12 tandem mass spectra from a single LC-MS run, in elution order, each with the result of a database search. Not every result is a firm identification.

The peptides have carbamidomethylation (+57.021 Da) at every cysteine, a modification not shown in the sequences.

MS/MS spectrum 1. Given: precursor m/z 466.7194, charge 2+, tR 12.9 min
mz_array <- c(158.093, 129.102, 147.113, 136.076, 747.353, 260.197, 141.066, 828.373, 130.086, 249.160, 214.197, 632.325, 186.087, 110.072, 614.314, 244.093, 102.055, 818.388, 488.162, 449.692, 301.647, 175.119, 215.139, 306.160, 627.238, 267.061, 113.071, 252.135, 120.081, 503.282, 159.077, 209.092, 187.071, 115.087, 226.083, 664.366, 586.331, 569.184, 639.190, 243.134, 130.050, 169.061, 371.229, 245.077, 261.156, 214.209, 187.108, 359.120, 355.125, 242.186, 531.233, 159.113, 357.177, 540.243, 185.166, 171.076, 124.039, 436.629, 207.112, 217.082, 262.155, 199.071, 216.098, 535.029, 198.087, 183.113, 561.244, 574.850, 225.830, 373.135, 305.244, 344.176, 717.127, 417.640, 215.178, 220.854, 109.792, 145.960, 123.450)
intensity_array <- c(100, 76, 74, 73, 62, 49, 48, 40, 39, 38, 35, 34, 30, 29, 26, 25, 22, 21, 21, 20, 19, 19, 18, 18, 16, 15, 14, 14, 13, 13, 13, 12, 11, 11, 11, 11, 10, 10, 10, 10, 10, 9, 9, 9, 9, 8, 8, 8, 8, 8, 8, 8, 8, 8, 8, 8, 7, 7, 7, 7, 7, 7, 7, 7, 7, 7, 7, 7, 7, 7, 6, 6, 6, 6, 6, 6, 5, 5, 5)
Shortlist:
  NADENELK (high)
Mods: none
Theoretical neutral mass: 931.4247 Da
Explained intensity: 44%
Bond coverage: 6 of 7
Residues whose order the peaks leave open: N5-E6
Fragment ions:
102.06: imm E
129.10: y1-H2O
130.09: y1-NH3
147.11: y1
158.09: a2
169.06: b2-NH3
186.09: b2
242.19: y2-H2O
260.20: y2
355.13: internal-ENE-H2O
357.18: internal-NEL
359.12: internal-DEN
371.23: y3-H2O
373.14: internal-ENE
488.16: internal-DENE
503.28: y4
614.31: y5-H2O
632.33: y5
747.35: y6
818.39: y7

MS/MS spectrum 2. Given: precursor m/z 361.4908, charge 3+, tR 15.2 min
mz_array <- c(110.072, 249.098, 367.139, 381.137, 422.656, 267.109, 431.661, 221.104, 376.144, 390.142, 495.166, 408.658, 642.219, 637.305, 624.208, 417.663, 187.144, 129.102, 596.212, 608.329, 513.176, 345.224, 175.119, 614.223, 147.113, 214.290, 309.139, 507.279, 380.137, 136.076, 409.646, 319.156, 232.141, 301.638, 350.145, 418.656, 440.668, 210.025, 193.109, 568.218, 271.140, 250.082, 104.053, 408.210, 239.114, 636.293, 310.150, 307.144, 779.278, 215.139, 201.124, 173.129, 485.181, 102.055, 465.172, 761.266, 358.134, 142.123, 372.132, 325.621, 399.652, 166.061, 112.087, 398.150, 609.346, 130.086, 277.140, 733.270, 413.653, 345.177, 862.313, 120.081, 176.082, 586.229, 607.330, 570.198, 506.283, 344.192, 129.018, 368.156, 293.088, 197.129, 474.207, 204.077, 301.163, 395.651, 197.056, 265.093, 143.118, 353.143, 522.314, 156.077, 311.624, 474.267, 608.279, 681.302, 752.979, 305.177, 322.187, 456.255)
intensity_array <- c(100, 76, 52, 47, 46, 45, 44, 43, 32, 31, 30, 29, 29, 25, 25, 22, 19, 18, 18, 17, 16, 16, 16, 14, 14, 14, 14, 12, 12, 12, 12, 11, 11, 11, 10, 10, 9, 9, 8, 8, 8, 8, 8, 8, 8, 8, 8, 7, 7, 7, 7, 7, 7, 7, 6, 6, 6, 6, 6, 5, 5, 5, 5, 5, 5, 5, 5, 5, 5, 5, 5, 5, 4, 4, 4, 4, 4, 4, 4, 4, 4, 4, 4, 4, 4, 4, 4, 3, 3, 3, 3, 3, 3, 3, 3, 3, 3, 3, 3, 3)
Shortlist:
  EHMDEHTLA (moderate)
Fragment ions:
102.06: a1
104.05: imm M
110.07: imm H
239.11: a2
249.10: b2-H2O
267.11: b2
350.15: internal-EHT-H2O
368.16: internal-EHT
380.14: b3-H2O
381.14: b6-H2O^2
390.14: b6^2
398.15: b3
431.66: b7-H2O^2
440.67: b7^2
485.18: a4
495.17: b4-H2O
513.18: b4
614.22: a5
624.21: b5-H2O
642.22: b5
761.27: b6-H2O
779.28: b6
862.31: b7-H2O

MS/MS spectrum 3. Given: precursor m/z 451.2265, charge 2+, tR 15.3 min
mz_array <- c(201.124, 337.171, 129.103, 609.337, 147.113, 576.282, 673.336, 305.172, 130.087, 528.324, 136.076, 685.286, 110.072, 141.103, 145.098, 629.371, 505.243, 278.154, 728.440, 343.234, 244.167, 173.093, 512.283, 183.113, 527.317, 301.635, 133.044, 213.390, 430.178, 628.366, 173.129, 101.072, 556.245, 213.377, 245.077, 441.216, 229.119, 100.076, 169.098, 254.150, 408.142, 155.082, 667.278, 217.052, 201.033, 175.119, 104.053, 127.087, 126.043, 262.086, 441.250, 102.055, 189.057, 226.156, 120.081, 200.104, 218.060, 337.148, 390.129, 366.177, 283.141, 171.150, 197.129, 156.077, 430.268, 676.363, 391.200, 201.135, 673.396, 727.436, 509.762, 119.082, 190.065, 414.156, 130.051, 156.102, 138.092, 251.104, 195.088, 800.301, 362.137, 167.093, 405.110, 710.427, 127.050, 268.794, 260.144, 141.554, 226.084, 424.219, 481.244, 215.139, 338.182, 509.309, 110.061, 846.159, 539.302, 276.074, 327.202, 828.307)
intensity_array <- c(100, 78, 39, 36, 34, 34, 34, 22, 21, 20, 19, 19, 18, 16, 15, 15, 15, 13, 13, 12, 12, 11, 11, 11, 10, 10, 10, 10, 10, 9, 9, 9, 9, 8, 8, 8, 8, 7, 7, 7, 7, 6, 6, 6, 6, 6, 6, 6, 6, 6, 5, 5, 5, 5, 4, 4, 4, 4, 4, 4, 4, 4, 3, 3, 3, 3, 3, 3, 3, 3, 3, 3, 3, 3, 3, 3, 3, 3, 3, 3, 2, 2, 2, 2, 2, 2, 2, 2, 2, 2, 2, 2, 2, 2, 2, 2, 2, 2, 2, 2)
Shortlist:
  DLPANM[Oxidation]PK (high)
Mods: oxidation on M6
Theoretical neutral mass: 900.4375 Da
Explained intensity: 50%
Bond coverage: 6 of 7
From protein: Decorin (dcn.L, Q66J59)
Residues whose order the peaks leave open: D1-L2
Fragment ions:
104.05: imm M
129.10: y1-H2O
130.09: y1-NH3
147.11: y1
201.12: a2
226.16: y2-H2O
229.12: b2
244.17: y2
283.14: internal-PAN
305.17: y6-CH4SO^2
327.20: y3-CH4SO
337.17: y6^2
391.20: y3
430.18: internal-PANM[Oxidation]
441.25: y4-CH4SO
505.24: y4
512.28: y5-CH4SO
576.28: y5
609.34: y6-CH4SO
673.34: y6

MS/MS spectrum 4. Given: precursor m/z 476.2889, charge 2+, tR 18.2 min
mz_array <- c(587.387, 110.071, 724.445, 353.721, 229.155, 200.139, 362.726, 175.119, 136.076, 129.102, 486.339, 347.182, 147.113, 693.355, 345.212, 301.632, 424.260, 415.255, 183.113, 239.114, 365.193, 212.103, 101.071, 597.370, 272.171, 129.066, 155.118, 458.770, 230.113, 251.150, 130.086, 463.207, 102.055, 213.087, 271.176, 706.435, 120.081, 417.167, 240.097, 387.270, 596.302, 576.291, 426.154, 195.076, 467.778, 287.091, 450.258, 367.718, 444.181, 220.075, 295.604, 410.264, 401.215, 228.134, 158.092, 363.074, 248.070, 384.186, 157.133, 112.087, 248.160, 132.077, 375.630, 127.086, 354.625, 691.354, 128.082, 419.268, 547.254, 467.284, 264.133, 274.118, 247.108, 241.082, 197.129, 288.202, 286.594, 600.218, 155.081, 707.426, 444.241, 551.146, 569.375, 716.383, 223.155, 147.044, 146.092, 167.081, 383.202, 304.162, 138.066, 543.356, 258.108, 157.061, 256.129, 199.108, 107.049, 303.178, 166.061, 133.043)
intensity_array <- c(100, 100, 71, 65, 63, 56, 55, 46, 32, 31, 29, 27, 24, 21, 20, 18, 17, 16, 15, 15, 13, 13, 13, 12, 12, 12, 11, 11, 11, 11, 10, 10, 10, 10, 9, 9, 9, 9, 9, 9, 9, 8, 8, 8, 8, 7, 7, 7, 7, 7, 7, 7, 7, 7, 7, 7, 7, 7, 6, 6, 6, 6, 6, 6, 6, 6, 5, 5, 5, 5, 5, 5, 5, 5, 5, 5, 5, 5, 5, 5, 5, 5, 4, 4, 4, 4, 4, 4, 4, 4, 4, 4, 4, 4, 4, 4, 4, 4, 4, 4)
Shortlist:
  NLHTVVLR (very high)
Mods: none
Theoretical neutral mass: 950.5661 Da
Explained intensity: 49%
Bond coverage: 7 of 7
Residues whose order the peaks leave open: none
Fragment ions:
110.07: imm H
112.09: imm R-NH3
158.09: y1-NH3
175.12: y1
200.14: a2
223.16: internal-LH-CO
228.13: b2
239.11: internal-HT
251.15: internal-LH
271.18: y2-NH3
288.20: y2
347.18: b3-H2O
353.72: y6-H2O^2
362.73: y6^2
365.19: b3
387.27: y3
410.26: y7-H2O^2
419.27: y7^2
467.28: precursor-H2O^2
467.78: precursor-NH3^2
486.34: y4
569.38: y5-H2O
587.39: y5
706.44: y6-H2O
724.45: y6

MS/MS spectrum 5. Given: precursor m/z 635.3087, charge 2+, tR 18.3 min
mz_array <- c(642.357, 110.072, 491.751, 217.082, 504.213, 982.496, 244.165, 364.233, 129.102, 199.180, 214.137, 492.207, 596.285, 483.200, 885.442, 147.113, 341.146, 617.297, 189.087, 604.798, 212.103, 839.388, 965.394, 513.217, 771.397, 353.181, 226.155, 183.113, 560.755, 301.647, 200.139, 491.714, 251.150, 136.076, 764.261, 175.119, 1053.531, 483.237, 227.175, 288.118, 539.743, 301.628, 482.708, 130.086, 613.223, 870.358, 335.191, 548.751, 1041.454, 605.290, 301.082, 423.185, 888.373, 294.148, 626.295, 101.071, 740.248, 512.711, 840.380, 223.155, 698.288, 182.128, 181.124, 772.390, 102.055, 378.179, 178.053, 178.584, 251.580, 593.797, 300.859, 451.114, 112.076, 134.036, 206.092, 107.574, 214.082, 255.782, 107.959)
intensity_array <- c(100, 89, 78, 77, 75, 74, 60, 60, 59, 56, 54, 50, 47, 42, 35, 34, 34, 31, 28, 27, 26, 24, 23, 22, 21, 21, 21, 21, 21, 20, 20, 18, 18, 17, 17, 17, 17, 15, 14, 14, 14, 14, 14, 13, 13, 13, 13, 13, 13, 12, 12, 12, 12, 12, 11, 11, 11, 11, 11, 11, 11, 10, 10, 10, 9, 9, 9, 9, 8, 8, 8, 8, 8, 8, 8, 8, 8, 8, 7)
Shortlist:
  SEAPNEPEQLR (high)
Mods: none
Theoretical neutral mass: 1268.5997 Da
Explained intensity: 28%
Bond coverage: 6 of 10
Residues whose order the peaks leave open: S1-E2, P7-L10
Fragment ions:
101.07: imm Q
102.06: imm E
175.12: y1
189.09: a2
217.08: b2
288.12: b3
341.15: internal-PNE
483.24: y8-NH3^2
491.75: y8^2
626.30: precursor-H2O^2
642.36: y5
771.40: y6
885.44: y7
982.50: y8
1053.53: y9

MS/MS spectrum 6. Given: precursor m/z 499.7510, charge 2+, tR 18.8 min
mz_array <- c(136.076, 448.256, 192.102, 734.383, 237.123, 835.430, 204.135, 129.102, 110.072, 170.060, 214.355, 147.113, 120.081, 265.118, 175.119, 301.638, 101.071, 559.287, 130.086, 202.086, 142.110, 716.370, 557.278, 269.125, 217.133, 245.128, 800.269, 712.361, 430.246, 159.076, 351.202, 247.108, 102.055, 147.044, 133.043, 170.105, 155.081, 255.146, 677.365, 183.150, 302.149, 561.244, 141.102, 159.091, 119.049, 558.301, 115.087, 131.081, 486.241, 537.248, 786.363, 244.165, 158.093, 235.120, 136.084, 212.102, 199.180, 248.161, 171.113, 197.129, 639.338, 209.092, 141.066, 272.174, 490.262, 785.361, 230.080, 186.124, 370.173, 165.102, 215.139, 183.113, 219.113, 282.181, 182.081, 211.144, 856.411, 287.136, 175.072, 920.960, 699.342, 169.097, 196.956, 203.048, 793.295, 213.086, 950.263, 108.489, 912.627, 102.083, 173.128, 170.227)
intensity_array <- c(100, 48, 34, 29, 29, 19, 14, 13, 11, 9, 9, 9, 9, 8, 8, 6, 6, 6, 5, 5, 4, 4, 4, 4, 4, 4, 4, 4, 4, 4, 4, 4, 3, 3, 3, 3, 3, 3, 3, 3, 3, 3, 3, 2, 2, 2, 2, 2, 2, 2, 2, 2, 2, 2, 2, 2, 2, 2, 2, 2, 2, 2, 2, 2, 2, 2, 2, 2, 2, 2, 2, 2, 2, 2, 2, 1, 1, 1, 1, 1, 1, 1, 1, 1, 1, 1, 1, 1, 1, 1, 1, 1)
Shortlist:
  YTGTQPFGK (very high)
Mods: none
Theoretical neutral mass: 997.4869 Da
Explained intensity: 62%
Bond coverage: 7 of 8
From protein: Thrombospondin-1 (XELAEV_18040146mg, A0A974C964)
Residues whose order the peaks leave open: T4-Q5
Fragment ions:
101.07: imm Q
120.08: imm F
129.10: y1-H2O
130.09: y1-NH3
131.08: internal-TG-CO
136.08: imm Y
141.07: internal-TG-H2O
147.11: y1
159.08: internal-TG
186.12: y2-H2O
204.14: y2
217.13: internal-PF-CO
237.12: a2
245.13: internal-PF
247.11: b2-H2O
265.12: b2
269.13: internal-GTQ-H2O
287.14: internal-GTQ
302.15: internal-PFG
351.20: y3
430.25: y4-H2O
448.26: y4
559.29: y5-NH3
677.37: y6
716.37: y7-H2O
734.38: y7
835.43: y8

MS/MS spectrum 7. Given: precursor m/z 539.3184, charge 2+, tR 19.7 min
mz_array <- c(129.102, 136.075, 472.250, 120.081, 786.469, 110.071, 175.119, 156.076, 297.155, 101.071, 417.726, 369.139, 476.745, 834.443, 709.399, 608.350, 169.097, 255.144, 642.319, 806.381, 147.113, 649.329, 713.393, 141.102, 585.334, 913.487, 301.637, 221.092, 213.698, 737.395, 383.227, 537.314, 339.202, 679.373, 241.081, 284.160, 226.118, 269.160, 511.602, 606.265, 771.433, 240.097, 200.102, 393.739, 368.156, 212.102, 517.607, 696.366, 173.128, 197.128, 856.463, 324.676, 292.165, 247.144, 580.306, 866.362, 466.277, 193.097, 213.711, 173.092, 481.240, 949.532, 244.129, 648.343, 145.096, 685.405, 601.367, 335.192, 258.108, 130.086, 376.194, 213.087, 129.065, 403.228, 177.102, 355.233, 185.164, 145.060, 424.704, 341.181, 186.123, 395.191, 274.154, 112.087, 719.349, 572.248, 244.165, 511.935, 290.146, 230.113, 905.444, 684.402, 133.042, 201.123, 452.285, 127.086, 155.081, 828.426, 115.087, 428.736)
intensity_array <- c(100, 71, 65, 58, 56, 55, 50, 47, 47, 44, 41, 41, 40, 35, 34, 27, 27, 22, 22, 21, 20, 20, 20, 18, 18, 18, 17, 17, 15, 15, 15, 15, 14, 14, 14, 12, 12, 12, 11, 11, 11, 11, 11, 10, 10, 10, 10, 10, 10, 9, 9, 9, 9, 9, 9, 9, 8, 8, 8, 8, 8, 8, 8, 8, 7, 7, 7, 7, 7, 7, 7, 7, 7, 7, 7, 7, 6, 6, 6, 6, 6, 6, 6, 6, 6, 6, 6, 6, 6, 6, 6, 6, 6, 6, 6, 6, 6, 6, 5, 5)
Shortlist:
  KYPQLISTK (low)
Fragment ions:
101.07: imm Q
129.10: y1-H2O
130.09: y1-NH3
136.08: imm Y
147.11: y1
274.15: b2-H2O
292.17: b2
335.19: y3
393.74: y7^2
786.47: y7
949.53: y8

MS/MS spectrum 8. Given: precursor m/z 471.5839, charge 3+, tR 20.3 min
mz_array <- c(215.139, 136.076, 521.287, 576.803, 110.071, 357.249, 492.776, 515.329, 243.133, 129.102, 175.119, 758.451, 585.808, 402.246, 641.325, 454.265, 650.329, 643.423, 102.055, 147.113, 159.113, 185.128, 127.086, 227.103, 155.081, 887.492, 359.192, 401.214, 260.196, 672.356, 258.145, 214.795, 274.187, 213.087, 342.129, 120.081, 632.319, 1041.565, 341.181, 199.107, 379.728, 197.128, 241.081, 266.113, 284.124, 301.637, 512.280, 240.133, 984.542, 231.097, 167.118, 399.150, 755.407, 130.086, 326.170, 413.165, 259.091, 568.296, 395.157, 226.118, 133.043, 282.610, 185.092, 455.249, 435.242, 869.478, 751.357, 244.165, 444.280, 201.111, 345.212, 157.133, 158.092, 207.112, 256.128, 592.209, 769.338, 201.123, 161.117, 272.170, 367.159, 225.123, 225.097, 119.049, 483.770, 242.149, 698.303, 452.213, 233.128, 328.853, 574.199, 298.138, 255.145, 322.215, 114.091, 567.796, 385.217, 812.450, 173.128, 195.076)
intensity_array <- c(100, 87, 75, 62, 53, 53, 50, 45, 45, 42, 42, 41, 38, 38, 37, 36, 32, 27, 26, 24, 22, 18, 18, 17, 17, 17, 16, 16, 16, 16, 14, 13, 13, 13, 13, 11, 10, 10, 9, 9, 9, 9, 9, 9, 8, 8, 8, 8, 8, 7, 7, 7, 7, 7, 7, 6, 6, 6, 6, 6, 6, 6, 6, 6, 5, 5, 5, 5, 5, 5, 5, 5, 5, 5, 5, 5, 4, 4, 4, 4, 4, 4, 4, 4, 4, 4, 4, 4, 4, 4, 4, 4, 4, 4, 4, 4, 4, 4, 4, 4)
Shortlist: unidentified

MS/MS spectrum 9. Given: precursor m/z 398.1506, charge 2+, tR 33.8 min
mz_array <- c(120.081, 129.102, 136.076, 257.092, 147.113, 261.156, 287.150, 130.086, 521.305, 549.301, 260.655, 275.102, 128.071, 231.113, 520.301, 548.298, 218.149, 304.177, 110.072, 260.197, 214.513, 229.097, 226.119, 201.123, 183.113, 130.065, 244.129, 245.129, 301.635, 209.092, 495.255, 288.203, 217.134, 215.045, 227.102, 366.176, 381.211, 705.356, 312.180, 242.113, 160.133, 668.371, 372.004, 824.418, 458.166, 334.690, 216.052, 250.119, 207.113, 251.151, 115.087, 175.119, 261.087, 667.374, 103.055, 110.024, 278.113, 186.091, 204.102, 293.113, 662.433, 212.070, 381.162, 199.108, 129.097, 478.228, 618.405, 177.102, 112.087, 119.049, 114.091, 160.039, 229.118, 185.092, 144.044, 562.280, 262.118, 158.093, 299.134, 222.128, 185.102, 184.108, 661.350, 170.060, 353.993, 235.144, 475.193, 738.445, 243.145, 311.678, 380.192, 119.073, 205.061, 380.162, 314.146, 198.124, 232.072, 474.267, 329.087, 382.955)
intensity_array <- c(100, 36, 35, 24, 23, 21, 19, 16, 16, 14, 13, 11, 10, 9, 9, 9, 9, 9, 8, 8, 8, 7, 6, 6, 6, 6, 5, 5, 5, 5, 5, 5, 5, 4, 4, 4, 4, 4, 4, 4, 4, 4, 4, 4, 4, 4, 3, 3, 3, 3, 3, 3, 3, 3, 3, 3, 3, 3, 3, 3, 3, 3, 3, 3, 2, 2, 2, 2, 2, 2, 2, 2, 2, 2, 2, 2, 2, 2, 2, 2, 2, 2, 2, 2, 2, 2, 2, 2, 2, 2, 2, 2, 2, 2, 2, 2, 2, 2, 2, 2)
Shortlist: no confident match

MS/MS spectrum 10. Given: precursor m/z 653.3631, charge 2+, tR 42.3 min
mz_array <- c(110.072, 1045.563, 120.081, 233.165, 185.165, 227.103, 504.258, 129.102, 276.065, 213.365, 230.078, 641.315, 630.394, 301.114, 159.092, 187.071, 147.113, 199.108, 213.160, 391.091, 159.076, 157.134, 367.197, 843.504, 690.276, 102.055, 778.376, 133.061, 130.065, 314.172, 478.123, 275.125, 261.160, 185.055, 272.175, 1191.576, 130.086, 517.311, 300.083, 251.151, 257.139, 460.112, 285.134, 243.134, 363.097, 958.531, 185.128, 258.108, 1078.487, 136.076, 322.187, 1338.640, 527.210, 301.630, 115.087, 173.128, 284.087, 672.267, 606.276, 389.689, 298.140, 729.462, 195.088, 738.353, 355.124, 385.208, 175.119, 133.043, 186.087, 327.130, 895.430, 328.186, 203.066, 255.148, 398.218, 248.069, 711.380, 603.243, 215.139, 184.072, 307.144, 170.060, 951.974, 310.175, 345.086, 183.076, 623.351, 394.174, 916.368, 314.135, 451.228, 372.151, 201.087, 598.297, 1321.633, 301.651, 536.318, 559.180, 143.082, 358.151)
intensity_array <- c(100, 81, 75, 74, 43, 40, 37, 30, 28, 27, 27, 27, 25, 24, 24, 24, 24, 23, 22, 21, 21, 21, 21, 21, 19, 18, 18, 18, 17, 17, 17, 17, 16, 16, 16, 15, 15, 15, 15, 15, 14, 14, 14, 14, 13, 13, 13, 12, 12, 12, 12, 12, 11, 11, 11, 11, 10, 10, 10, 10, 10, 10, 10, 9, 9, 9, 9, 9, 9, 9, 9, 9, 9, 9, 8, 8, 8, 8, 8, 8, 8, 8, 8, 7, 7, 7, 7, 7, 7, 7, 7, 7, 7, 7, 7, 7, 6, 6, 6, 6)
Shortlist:
  FISDNVLTQIR (high)
Mods: none
Theoretical neutral mass: 1304.7089 Da
Explained intensity: 20%
Bond coverage: 7 of 10
Residues whose order the peaks leave open: F1-I2, T8-I10
Fragment ions:
120.08: imm F
175.12: y1
233.17: a2
261.16: b2
517.31: y4
630.39: y5
729.46: y6
843.50: y7
958.53: y8
1045.56: y9

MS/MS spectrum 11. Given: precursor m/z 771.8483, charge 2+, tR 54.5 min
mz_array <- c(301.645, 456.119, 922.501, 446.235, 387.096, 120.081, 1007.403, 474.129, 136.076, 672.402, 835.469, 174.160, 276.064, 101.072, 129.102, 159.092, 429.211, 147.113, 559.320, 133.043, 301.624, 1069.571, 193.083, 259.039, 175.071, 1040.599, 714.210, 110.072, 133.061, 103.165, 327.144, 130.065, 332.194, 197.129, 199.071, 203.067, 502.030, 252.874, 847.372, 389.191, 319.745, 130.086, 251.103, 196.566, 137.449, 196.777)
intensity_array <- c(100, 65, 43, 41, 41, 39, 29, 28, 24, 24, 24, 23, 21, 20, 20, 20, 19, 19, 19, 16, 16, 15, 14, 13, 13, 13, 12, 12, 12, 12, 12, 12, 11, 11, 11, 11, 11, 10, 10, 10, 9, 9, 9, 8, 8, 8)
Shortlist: unknown

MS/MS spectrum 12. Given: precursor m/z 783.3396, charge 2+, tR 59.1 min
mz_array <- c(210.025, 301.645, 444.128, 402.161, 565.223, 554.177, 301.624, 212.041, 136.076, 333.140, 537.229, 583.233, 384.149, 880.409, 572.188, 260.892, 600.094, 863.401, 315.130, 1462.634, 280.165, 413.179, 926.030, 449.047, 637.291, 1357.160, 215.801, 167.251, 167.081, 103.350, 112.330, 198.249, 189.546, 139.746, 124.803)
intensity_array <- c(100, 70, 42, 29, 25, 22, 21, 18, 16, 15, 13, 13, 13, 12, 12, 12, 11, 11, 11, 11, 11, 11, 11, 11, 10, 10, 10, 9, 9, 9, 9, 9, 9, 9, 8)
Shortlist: no peptide assigned

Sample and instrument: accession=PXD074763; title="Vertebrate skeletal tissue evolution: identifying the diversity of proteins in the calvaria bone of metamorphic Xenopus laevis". Source species: Xenopus laevis. The study characterises the protein composition of calvaria (frontoparietal) bone from metamorphic Xenopus laevis tadpoles, to compare variation between sister proteins produced by gene duplication. Bone matrix proteins were extracted sequentially with guanidine (E1) and then EDTA (E2) and analysed by shotgun proteomics. Sample details: material: calvaria bone (frontoparietal); time: stage NF60 (metamorphic tadpole). Protease for the digest: trypsin. Instrument = Q Exactive HF-X; fragmentation = HCD.